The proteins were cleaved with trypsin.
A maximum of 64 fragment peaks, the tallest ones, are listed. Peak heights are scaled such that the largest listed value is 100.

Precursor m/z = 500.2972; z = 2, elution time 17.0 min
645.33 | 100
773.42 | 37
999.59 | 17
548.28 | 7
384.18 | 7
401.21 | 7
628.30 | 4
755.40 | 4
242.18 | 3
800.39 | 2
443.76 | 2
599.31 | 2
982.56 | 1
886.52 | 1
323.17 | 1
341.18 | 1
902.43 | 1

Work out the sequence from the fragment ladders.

In neutral form, the 2+ precursor at m/z 500.2972 has a mass of 998.580 Da.

y ladder (C-terminus first), start = water + proton (19.018):
y? 401.21: +382.19 = a gap, left open
y? 548.28: +147.07 = F
y? 645.33: +97.05 = P
y? 773.42: +128.09 = K
y? 886.52: +113.10 = L/I
Last y ion to MH+: 113.07 = L/I

Partial sequence: LLKPF[382.19]. L is written for L/I.

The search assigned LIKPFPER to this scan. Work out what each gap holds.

382.19 = PER (calculated 382.196)
The peptide's calculated mass is 998.591 Da.

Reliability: 0.99
Peak labels:
m/z 323.17: y5^2
m/z 384.18: y3-17
m/z 401.21: y3
m/z 443.76: y7^2
m/z 548.28: y4
m/z 628.30: y5-17
m/z 645.33: y5
m/z 773.42: y6
m/z 886.52: y7
m/z 999.59: prec